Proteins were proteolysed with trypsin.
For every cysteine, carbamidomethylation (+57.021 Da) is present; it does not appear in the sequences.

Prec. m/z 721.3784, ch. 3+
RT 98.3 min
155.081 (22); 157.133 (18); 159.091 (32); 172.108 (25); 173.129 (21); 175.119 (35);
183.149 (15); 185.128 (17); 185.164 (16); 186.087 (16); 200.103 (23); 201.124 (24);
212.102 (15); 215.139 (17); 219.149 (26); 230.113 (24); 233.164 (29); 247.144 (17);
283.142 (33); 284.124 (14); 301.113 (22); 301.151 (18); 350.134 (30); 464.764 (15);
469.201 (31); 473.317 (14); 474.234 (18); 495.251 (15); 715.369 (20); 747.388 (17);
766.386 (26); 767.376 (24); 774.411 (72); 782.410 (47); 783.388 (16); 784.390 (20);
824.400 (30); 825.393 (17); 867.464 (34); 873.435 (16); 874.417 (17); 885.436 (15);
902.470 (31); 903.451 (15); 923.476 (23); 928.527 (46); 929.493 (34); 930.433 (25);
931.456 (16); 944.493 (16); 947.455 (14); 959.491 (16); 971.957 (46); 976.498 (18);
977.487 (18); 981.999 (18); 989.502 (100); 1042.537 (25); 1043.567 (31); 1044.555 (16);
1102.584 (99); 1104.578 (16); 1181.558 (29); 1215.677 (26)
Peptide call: QATQGLANYILSQGEDAVKR [near certain]
Formula: C92H152N28O32
Error: +0.3 ppm
Matched intensity: 56%
Bond coverage: 12 of 19
Peak labels:
| m/z | ion |
|---|---|
| 989.502 | y9+ |
| 1102.584 | y10+ |
| 774.411 | y7+ |
| 782.410 | y14++ |
| 175.119 | y1+ |
| 867.464 | y16++ |
| 283.142 | b3-H2O+ |
| 902.470 | y8+ |
| 469.201 | b5-NH3+ |
| 766.386 | b8-H2O+ |
| 1215.677 | y11+ |
| 1042.537 | b10-H2O+ |
| 172.108 | a2+ |
| 930.433 | b9-NH3+ |
| 230.113 | internal TQ |
| 767.376 | b8-NH3+ |
| 201.124 | internal LS |
| 200.103 | b2+ |
| 173.129 | internal LS-CO |
| 715.369 | prec-H2O+++ |
| 784.390 | b8+ |
| 301.151 | b3+ |
| 157.133 | internal LA-CO |
| 185.128 | internal LA |
| 186.087 | internal QG |
| 495.251 | y9++ |
| 885.436 | y8-NH3+ |
| 212.102 | internal TQ-H2O |
| 284.124 | b3-NH3+ |
| 947.455 | b9+ |
| 473.317 | y4+ |